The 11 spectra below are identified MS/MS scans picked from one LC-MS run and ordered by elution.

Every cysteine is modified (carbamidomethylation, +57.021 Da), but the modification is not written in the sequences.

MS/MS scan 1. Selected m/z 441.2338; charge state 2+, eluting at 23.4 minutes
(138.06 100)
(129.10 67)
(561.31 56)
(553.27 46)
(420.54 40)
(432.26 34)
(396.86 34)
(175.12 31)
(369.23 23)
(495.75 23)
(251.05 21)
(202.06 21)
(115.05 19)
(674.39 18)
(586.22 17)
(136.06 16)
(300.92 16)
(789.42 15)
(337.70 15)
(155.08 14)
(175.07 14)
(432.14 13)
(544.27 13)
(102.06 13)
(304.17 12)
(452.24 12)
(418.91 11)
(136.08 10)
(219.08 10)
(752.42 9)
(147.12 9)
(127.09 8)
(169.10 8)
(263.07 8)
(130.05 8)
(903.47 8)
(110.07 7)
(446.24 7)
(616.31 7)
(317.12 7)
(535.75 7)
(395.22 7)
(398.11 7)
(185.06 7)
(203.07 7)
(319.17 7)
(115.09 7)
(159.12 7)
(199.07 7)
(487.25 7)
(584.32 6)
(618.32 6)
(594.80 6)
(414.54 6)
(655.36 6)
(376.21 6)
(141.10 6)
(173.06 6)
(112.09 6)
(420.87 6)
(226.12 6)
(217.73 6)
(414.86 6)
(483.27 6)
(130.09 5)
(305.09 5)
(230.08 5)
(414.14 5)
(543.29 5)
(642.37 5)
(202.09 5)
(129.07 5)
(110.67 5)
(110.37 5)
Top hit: EPATNPPR
Conf.: highly likely
Residues the ladder does not order: none
Annotation:
mz,ion
102.06,a1
112.09,immonium R-NH3
175.12,y1
319.17,y6-H2O^2+
369.23,y3
483.27,y4
584.32,y5
655.36,y6
752.42,y7
Probable second peptide in the scan: AM[+15.9949]DSNDIEKER, 3+, precursor 441.87. Ions: b2 219.08, y2 304.17, y3 432.26, y4 561.31, y5 674.39, y6 789.42, y7 903.47

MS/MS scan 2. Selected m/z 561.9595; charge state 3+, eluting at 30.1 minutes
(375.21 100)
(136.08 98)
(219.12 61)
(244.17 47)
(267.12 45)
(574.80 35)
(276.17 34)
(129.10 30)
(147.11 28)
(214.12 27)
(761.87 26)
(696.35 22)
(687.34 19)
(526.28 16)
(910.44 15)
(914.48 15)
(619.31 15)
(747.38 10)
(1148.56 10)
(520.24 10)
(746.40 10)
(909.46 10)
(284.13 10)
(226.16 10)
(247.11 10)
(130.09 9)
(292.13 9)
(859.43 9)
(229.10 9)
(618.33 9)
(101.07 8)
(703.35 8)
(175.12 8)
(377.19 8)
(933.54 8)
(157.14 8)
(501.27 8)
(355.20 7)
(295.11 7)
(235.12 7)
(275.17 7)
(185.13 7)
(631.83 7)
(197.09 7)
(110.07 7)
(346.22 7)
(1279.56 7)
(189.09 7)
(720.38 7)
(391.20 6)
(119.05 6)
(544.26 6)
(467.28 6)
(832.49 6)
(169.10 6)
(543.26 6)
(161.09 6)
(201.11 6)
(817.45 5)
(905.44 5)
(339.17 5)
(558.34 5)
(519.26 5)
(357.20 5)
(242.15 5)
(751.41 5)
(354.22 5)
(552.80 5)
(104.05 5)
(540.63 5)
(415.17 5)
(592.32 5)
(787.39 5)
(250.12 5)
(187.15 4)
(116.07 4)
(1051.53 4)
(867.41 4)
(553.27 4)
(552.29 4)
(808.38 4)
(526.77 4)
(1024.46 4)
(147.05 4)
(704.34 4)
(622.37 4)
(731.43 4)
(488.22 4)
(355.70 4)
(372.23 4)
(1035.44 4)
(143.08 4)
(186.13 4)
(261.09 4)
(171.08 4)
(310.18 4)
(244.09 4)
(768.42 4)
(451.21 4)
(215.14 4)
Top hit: KTSQITSAM[+15.9949]QM[+15.9949]VAGAK
Conf.: highly likely
Residues the ladder does not order: K1-I5, T6-A8, M11-V12, G14-A15
Annotation:
mz,ion
101.07,immonium Q
104.05,immonium M
129.10,y1-H2O
130.09,y1-NH3
147.11,y1
214.12,b4-H2O^2+
275.17,y3
346.22,y4
540.63,precursor-CH4SO^3+
558.34,b5
592.32,y6
696.35,b13-H2O^2+
703.35,y7-NH3
720.38,y7
817.45,b8
867.41,y8
Probable second peptide in the scan: VNYQVENTR, 2+, precursor 561.79. Ions: y1 175.12, y2 276.17, b3 377.19, y4 519.26, y5 618.33, y7 909.46

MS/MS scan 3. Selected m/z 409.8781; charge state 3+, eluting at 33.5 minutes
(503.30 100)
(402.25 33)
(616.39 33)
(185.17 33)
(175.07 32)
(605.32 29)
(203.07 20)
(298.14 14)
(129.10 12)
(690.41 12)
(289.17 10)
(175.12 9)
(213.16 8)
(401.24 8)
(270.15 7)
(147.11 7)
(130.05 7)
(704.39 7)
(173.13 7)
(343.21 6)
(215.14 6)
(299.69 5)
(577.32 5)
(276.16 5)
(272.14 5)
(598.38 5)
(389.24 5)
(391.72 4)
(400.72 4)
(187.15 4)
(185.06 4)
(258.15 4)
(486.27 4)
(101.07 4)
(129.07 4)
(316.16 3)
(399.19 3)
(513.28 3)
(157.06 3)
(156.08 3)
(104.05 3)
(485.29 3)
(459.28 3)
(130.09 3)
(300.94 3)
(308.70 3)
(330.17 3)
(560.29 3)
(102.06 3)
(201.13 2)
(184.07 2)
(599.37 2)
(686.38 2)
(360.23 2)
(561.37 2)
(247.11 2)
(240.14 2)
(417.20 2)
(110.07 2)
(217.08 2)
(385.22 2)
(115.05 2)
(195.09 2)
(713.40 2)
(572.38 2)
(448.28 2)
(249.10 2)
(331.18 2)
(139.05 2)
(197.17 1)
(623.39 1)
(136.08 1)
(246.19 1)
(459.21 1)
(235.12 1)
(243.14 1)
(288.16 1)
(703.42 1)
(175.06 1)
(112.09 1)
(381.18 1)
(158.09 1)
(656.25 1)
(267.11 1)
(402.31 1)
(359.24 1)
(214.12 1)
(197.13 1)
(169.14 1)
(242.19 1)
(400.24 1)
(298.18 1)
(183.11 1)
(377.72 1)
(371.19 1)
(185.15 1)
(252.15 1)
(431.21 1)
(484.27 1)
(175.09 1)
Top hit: MEHEELVNVK
Conf.: highly likely
Residues the ladder does not order: M1-E2, H3-E5, L6-V7
Annotation:
mz,ion
102.06,immonium E
104.05,immonium M
110.07,immonium H
129.10,y1-H2O
130.09,y1-NH3
147.11,y1
246.19,y2
343.21,y3-NH3
360.23,y3
484.27,y8^2+
572.38,y5
656.25,b5

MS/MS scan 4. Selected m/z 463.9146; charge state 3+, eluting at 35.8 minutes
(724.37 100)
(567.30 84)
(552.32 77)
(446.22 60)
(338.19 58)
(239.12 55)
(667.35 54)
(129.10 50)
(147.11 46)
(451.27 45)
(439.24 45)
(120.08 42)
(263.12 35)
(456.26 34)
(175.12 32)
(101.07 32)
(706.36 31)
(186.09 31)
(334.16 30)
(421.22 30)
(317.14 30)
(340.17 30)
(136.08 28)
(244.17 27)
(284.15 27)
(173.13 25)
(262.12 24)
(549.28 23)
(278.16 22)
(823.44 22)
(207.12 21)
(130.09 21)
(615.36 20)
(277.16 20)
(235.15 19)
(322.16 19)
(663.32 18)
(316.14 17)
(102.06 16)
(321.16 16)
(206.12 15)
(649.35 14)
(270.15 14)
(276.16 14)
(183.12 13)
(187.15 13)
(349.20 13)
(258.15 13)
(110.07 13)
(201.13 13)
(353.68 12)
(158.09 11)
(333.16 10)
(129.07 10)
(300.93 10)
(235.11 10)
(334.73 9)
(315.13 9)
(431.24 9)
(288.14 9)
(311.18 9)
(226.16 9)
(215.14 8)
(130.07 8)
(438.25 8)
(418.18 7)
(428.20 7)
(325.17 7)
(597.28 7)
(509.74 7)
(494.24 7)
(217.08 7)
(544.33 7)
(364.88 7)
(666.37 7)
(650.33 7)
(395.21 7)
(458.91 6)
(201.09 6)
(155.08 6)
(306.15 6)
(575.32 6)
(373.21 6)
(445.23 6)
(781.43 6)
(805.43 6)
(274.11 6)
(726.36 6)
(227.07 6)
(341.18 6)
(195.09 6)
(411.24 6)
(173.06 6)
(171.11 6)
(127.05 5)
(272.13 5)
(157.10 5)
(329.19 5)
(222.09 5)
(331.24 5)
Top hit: THTVQVGDTLYR
Conf.: almost certain
Residues the ladder does not order: T1-H2
Annotation:
mz,ion
101.07,immonium Q
110.07,immonium H
129.10,int VG-CO
136.08,immonium Y
157.10,int VG
158.09,y1-NH3
173.06,int GD
173.13,int TV-CO
175.12,y1
183.12,int TV-H2O
187.15,int TL-CO
201.13,int TV
215.14,int TL
217.08,int DT
239.12,b2
272.13,int VGD
274.11,int GDT
284.15,b5^2+
311.18,int TVQ-H2O
321.16,y2-NH3
322.16,b3-H2O
325.17,b6-NH3^2+
329.19,int TVQ
338.19,y2
340.17,b3
353.68,b7-NH3^2+
411.24,a4
421.22,b4-H2O
439.24,b4
451.27,y3
549.28,b5-H2O
552.32,y4
567.30,b5
666.37,b6
667.35,y5
706.36,b7-NH3
724.37,y6
805.43,y7-H2O
823.44,y7

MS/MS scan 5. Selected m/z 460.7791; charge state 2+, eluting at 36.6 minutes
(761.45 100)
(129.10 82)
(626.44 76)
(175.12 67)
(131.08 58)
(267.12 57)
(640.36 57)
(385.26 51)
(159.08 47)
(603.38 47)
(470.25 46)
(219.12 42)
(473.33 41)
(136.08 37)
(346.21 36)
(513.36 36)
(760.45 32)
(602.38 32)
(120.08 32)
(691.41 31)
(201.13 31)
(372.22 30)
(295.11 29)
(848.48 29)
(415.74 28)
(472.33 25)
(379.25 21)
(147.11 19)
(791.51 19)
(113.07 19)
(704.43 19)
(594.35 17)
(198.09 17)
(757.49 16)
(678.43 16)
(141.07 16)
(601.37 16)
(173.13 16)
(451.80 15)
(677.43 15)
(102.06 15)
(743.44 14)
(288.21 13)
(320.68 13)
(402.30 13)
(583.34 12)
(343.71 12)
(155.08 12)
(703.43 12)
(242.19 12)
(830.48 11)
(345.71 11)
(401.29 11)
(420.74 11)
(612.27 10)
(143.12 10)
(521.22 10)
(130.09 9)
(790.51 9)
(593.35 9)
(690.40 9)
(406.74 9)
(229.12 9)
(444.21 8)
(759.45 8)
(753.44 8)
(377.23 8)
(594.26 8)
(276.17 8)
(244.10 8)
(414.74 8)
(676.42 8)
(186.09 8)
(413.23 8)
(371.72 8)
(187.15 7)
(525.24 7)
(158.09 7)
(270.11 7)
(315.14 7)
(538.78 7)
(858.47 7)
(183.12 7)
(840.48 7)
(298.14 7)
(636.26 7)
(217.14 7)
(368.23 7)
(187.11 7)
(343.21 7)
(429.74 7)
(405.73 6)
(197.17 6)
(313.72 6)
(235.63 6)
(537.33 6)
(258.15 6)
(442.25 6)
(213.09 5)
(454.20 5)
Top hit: YMLKPLR
Conf.: almost certain
Residues the ladder does not order: none
Annotation:
mz,ion
136.08,immonium Y
158.09,y1-NH3
175.12,y1
267.12,a2
288.21,y2
295.11,b2
313.72,y5^2+
368.23,y3-NH3
379.25,y6^2+
385.26,y3
513.36,y4
626.44,y5
757.49,y6
Probable second peptide in the scan: QDVEASIGIGHTR, 3+, precursor 461.58. Ions: b2 244.10, y3 413.23, y4 470.25, y5 583.34, y6 640.36, y7 753.44, y8 840.48

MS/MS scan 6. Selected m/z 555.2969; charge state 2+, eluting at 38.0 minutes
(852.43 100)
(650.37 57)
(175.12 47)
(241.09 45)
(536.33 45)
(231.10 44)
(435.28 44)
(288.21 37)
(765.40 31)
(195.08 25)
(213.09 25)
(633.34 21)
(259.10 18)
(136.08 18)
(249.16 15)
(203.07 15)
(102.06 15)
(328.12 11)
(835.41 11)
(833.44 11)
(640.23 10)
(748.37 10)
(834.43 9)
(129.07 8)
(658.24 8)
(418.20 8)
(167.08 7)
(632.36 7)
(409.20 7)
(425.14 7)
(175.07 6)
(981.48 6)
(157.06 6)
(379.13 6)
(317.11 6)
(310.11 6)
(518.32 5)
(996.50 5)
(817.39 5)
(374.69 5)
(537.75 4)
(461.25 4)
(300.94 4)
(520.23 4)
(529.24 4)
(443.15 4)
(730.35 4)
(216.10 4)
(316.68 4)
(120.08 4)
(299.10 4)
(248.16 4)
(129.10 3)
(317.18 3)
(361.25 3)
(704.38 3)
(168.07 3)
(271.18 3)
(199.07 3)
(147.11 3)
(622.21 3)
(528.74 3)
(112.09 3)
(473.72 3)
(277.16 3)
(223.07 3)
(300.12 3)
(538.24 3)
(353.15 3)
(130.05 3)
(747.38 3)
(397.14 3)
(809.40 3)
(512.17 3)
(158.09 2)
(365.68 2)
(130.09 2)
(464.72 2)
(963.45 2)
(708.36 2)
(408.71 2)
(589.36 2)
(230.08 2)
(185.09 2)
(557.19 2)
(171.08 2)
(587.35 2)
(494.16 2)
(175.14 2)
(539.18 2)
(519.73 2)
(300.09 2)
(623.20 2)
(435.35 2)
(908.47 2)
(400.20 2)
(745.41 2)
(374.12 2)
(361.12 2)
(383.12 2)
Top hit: LYEDEVITK
Conf.: highly likely
Residues the ladder does not order: E5-V6
Annotation:
mz,ion
102.06,immonium E
129.10,y1-H2O
130.09,y1-NH3
136.08,immonium Y
147.11,y1
248.16,y2
249.16,a2
277.16,b2
361.25,y3
408.71,y7-NH3^2+
589.36,y5
704.38,y6
833.44,y7
996.50,y8

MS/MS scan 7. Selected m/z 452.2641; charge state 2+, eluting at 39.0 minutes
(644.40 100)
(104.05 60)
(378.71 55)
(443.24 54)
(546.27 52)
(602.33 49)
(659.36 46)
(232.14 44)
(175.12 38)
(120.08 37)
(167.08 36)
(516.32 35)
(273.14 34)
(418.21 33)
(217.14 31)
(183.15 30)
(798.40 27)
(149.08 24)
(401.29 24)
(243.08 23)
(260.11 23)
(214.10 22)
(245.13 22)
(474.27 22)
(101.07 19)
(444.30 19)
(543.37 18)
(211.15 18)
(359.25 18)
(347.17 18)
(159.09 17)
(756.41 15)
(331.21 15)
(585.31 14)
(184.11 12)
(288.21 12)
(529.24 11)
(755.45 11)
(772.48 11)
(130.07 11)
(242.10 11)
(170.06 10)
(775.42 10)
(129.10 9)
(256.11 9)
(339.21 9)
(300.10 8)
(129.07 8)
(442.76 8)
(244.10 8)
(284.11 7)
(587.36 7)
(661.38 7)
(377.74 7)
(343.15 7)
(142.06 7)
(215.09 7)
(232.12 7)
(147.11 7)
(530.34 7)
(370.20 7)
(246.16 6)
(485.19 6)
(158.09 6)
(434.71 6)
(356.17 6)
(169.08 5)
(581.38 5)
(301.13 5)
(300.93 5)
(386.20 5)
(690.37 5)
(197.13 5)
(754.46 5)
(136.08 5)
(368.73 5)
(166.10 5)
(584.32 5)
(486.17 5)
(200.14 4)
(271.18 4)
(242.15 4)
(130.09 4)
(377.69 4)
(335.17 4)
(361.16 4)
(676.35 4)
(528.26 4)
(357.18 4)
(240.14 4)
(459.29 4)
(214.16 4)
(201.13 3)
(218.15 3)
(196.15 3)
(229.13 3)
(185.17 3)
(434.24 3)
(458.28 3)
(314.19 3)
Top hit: MQTVIGVR
Conf.: almost certain
Residues the ladder does not order: G6-V7
Annotation:
mz,ion
101.07,immonium Q
104.05,immonium M
158.09,y1-NH3
175.12,y1
232.12,a2
242.10,b2-H2O
243.08,b2-NH3
260.11,b2
314.19,y3-NH3
331.21,y3
343.15,b3-H2O
361.16,b3
377.74,y7-H2O^2+
444.30,y4
543.37,y5
754.46,y7-H2O
755.45,y7-NH3
772.48,y7
Probable second peptide in the scan: QMGADIIR, 2+, precursor 452.25. Ions: y2 288.21, y3 401.29, y4 516.32, y5 587.36, y7 775.42

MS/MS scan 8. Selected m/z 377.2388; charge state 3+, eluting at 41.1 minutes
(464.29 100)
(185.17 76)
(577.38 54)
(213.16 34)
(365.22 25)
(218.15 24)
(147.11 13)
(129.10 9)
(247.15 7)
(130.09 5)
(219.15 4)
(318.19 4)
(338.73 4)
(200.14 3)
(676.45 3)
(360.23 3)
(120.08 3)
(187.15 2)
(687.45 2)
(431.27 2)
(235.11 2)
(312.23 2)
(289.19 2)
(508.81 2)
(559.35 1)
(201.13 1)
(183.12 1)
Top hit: LDTIKVDVVK
Conf.: highly likely
Residues the ladder does not order: D2-I4, V6-V9
Annotation:
mz,ion
130.09,y1-NH3
147.11,y1
201.13,a2
508.81,y9^2+
559.35,y5
687.45,y6

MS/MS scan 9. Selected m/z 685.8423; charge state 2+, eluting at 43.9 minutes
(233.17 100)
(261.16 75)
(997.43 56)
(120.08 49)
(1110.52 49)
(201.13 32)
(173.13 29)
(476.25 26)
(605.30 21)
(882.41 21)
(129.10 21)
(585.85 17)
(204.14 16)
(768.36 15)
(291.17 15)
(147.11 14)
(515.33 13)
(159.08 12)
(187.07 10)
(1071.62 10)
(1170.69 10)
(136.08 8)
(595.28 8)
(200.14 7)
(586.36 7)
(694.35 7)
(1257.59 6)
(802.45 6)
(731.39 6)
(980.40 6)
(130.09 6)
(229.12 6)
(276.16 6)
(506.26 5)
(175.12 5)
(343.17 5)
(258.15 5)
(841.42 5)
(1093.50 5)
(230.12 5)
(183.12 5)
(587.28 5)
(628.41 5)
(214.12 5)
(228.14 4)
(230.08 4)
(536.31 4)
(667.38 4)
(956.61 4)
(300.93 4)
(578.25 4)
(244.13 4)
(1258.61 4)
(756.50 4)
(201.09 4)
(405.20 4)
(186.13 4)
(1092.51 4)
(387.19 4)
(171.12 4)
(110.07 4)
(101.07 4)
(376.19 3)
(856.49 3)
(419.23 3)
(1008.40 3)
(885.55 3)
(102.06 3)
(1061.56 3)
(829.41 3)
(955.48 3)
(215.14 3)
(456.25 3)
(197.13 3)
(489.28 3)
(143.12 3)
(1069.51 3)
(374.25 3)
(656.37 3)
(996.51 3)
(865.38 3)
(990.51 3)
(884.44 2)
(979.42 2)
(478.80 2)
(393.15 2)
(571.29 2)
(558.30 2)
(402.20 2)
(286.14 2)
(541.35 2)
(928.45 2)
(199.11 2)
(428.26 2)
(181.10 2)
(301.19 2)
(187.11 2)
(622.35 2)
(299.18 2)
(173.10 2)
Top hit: LFIDNYEGQSGK
Conf.: almost certain
Residues the ladder does not order: none
Annotation:
mz,ion
101.07,immonium Q
102.06,immonium E
120.08,immonium F
129.10,y1-H2O
130.09,y1-NH3
136.08,immonium Y
147.11,y1
159.08,int EG-CO
186.13,y2-H2O
187.07,int EG
187.11,y2-NH3
201.13,int ID-CO
204.14,y2
229.12,int ID
230.08,int DN
233.17,a2
261.16,b2
291.17,y3
343.17,int IDN
374.25,b3
376.19,int FID
393.15,int DNY
402.20,y4-NH3
419.23,y4
476.25,y5
489.28,b4
587.28,y6-H2O
605.30,y6
768.36,y7
865.38,y8-NH3
882.41,y8
979.42,y9-H2O
980.40,y9-NH3
997.43,y9
1092.51,y10-H2O
1093.50,y10-NH3
1110.52,y10
1257.59,y11

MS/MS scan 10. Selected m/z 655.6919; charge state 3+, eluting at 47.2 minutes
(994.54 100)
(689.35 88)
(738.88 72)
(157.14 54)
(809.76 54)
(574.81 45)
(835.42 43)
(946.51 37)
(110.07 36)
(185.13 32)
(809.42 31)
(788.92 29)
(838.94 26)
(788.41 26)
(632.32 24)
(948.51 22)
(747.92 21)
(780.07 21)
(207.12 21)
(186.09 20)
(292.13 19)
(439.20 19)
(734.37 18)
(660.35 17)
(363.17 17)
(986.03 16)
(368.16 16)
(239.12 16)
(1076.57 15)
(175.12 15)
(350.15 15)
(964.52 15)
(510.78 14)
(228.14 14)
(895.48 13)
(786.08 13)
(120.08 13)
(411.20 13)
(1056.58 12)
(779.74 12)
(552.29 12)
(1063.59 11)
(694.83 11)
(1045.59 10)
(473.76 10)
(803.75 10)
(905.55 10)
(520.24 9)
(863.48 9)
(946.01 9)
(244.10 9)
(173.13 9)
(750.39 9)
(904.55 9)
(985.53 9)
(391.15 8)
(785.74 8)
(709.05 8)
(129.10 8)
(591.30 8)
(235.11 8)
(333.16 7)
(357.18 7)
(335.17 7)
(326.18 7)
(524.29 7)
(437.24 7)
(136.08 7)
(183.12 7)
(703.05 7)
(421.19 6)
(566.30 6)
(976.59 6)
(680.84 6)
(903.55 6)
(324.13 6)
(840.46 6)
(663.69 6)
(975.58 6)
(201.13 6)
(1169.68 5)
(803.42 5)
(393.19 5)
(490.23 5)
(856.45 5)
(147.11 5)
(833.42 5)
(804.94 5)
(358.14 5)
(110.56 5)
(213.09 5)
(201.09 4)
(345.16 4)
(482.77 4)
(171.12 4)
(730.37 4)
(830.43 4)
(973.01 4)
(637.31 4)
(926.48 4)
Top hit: INENPDLLTDDLSHLKK
Conf.: highly likely
Residues the ladder does not order: P5-L7, T9-K16
Annotation:
mz,ion
110.07,immonium H
129.10,y1-H2O
147.11,y1
228.14,b2
357.18,b3
747.92,y13^2+
804.94,y14^2+
926.48,y16^2+
1056.58,y9
1169.68,y10
Probable second peptide in the scan: SFGAITTLCAGGR, 2+, precursor 655.84. Ions: y1 175.12, b3 292.13, b4 363.17, y5 520.24, y7 734.37, y8 835.42, y9 948.51, y11 1076.57

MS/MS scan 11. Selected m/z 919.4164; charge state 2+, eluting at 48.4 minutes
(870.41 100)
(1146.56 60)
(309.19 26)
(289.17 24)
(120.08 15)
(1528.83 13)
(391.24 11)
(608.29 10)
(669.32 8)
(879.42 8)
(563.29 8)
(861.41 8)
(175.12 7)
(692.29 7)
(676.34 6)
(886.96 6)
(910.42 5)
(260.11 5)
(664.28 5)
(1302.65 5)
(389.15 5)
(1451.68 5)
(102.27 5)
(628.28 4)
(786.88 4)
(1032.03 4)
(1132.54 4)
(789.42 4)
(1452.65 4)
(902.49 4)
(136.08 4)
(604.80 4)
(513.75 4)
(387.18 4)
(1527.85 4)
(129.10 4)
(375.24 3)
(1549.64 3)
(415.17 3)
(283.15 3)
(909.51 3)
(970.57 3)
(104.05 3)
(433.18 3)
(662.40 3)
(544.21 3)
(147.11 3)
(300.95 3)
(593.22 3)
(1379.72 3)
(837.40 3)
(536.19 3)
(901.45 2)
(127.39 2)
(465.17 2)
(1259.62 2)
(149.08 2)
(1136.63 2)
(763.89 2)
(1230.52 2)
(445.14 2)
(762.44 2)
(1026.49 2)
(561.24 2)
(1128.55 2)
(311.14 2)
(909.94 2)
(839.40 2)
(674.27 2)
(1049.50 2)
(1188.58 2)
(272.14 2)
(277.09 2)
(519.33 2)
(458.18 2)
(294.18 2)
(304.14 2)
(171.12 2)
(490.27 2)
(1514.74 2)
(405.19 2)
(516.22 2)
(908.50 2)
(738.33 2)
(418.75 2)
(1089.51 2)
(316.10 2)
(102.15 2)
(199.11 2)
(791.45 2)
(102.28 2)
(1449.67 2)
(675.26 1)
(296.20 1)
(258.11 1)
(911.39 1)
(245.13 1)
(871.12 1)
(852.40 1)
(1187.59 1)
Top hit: MQEM[+15.9949]GVPMEIGEDSIR
Conf.: highly likely
Residues the ladder does not order: M1-Q2, M8-E9, G11-E12, S14-I15
Annotation:
mz,ion
104.05,immonium M
175.12,y1
260.11,b2
304.14,int M[+15.9949]GV
375.24,y3
389.15,b3
433.18,int EM[+15.9949]GV
490.27,y4
536.19,b4
593.22,b5
628.28,b6-CH4SO
664.28,a6
674.27,b6-H2O
675.26,b6-NH3
676.34,y6
692.29,b6
789.42,y7
901.45,y8-NH3
910.42,precursor-H2O^2+
1049.50,y9
1128.55,y10-H2O
1146.56,y10
1302.65,y12
1449.67,y13
1514.74,y14-CH4SO

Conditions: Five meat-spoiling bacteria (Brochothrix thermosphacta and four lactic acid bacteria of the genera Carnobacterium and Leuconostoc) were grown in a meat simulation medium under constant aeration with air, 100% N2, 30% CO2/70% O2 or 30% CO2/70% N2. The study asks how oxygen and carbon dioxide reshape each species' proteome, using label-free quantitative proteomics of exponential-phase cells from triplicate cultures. The proteins underwent trypsin digestion. How were the spectra acquired? On Q Exactive HF-X, using HCD.